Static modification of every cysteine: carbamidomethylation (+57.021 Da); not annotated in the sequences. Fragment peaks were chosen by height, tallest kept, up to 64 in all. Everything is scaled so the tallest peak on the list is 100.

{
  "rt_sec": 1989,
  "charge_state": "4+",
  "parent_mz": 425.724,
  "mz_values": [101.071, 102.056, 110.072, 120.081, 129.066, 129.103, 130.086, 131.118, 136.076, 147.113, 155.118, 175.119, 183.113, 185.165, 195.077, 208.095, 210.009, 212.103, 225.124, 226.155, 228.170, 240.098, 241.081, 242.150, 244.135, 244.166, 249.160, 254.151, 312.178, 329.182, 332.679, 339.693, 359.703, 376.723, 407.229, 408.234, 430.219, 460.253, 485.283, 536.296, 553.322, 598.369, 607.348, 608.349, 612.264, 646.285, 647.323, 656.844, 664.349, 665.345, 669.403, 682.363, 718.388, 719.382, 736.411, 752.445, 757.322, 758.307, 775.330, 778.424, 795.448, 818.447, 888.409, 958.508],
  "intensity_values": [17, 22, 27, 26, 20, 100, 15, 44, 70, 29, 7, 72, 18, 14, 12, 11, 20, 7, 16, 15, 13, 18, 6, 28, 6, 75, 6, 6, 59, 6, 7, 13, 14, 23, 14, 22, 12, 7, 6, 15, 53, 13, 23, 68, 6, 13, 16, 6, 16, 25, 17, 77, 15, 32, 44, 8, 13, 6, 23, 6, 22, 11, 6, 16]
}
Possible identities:
1. IQEQDKYIEQIHR: 99%
Modifications: none; Chemical formula: C74H118N22O24; Backbone bonds with an ion: 8 of 12; Protein match: tRNA-2-methylthio-N(6)-dimethylallyladenosine synthase (miaB, Q187U6); Taxon: Clostridioides difficile
Fragment matches:
682.363: y(5)
175.119: y(1)
136.076: Imm-Y
312.178: y(2)
553.322: y(4)
242.150: b(2)
110.072: Imm-H
665.345: y(10)++
408.234: y(3)-NH3
102.056: Imm-E
795.448: y(6)
101.071: Imm-Q
225.124: b(2)-NH3
664.349: y(5)-H2O
958.508: y(7)
536.296: y(4)-NH3
332.679: y(5)-H2O++
778.424: y(6)-NH3
888.409: b(7)-NH3

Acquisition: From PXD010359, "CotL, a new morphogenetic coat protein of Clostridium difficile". Species: Clostridioides difficile 630. Conditions of this sample: strain: 630; material: spores; extract: total spore proteins, urea 8 M. Protease: trypsin. The mass spectrometer used was Q Exactive HF, with HCD as the fragmentation method.